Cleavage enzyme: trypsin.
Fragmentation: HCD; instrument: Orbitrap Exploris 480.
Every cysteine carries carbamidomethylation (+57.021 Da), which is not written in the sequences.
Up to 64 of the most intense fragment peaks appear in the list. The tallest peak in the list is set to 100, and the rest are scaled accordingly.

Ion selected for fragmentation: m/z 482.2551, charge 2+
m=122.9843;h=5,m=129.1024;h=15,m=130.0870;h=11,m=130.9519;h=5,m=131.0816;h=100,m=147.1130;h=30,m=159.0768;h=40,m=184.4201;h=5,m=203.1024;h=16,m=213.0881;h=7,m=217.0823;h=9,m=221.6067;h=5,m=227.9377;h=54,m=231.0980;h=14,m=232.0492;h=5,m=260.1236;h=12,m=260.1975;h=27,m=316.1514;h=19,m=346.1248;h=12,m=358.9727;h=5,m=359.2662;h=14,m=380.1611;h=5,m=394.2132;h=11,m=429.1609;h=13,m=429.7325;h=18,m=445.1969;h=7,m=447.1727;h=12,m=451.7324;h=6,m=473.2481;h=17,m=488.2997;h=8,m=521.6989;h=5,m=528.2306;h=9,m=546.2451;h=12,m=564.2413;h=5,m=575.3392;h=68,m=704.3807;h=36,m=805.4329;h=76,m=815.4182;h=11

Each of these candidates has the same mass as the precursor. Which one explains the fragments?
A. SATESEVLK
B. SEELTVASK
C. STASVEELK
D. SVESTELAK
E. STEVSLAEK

Result: A, SATESEVLK.

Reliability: 99%
Fragment ions: y(1)-H2O at 129.10 | y(1)-NH3 at 130.09 | a(2) at 131.08 | y(1) at 147.11 | b(2) at 159.08 | int. TE-CO at 203.10 | int. TE-H2O at 213.09 | int. ES at 217.08 | int. TE at 231.10 | b(3) at 260.12 | y(2) at 260.20 | int. SEV at 316.15 | int. ESE at 346.12 | y(3) at 359.27 | y(7)-H2O++ at 394.21 | y(8)-H2O++ at 429.73 | int. ESEV at 445.20 | int. TESE at 447.17 | precursor-H2O++ at 473.25 | y(5) at 575.34 | y(6) at 704.38 | y(7) at 805.43